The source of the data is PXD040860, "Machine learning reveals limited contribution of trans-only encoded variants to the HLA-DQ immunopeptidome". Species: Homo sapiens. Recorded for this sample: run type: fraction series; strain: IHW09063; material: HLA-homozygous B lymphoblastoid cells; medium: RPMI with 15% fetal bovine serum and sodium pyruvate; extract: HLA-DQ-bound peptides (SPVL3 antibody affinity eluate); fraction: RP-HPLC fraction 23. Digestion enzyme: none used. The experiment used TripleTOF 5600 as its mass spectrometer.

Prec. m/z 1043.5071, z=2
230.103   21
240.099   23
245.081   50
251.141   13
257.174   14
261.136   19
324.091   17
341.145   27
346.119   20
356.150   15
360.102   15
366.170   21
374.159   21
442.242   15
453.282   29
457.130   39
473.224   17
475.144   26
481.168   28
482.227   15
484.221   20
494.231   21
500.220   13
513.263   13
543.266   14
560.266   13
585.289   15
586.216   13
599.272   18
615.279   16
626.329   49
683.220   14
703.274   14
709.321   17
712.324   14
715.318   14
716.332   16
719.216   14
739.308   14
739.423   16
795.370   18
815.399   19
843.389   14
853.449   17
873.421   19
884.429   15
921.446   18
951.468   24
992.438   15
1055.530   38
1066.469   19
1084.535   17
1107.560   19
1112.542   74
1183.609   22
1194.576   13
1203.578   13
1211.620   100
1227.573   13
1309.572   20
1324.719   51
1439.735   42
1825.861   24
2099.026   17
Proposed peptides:
1. FILHDINSDGVLDEQELE (prob. 99%)
Precursor mass error: +4.5 ppm | Explained intensity: 33% | Bond coverage: 9 of 17 | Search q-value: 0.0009 | Organism: Homo sapiens | Measured neutral mass: 2085.000 Da | Stretches of unproven order: F1-D5, S8-D9, E14-E16, L17-E18
Peak identities:
230.103   21 (n/a)
240.099   23 (n/a)
245.081   50 (n/a)
251.141   13 (n/a)
257.174   14 (n/a)
261.136   19 (y(2))
324.091   17 (n/a)
341.145   27 (n/a)
346.119   20 (n/a)
356.150   15 (n/a)
360.102   15 (n/a)
366.170   21 (n/a)
374.159   21 (n/a)
442.242   15 (n/a)
453.282   29 (n/a)
457.130   39 (n/a)
473.224   17 (n/a)
475.144   26 (n/a)
481.168   28 (n/a)
482.227   15 (n/a)
484.221   20 (n/a)
494.231   21 (n/a)
500.220   13 (y(4)-H2O)
513.263   13 (n/a)
543.266   14 (n/a)
560.266   13 (n/a)
585.289   15 (n/a)
586.216   13 (n/a)
599.272   18 (n/a)
615.279   16 (n/a)
626.329   49 (b(5))
683.220   14 (n/a)
703.274   14 (n/a)
709.321   17 (n/a)
712.324   14 (n/a)
715.318   14 (n/a)
716.332   16 (n/a)
719.216   14 (n/a)
739.308   14 (n/a)
739.423   16 (b(6))
795.370   18 (n/a)
815.399   19 (n/a)
843.389   14 (n/a)
853.449   17 (b(7))
873.421   19 (n/a)
884.429   15 (n/a)
921.446   18 (n/a)
951.468   24 (n/a)
992.438   15 (n/a)
1055.530   38 (b(9))
1066.469   19 (n/a)
1084.535   17 (n/a)
1107.560   19 (n/a)
1112.542   74 (b(10))
1183.609   22 (a(11))
1194.576   13 (b(11)-NH3)
1203.578   13 (n/a)
1211.620   100 (b(11))
1227.573   13 (n/a)
1309.572   20 (n/a)
1324.719   51 (b(12))
1439.735   42 (b(13))
1825.861   24 (b(16))
2099.026   17 (n/a)